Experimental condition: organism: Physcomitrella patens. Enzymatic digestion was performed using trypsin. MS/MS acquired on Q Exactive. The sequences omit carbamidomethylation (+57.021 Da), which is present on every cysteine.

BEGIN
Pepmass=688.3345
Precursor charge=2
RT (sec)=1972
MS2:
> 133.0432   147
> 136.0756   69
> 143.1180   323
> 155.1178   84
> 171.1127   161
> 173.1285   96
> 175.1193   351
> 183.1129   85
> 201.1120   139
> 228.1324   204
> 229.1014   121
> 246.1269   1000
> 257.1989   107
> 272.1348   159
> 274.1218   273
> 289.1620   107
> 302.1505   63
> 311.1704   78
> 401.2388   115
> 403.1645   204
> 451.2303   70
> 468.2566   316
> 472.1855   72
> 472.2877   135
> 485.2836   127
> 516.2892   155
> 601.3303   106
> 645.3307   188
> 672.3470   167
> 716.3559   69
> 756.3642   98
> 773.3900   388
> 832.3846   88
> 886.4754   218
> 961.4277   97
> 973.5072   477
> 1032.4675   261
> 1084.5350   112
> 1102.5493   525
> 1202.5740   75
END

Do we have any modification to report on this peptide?
None to report.

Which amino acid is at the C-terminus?
Arginine, i.e. R.

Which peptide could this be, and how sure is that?
- CLESLQENINR (confidence 0.99)

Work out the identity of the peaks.
133.04 (a1) | 175.12 (y1) | 228.13 (int. NI) | 246.13 (a2) | 272.13 (y2-17) | 274.12 (b2) | 289.16 (y2) | 403.16 (b3) | 472.19 (b4-18) | 516.29 (y4) | 645.33 (y5) | 756.36 (y6-17) | 773.39 (y6) | 886.48 (y7) | 973.51 (y8) | 1084.54 (y9-18) | 1102.55 (y9)

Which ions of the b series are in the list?
b2 and b3.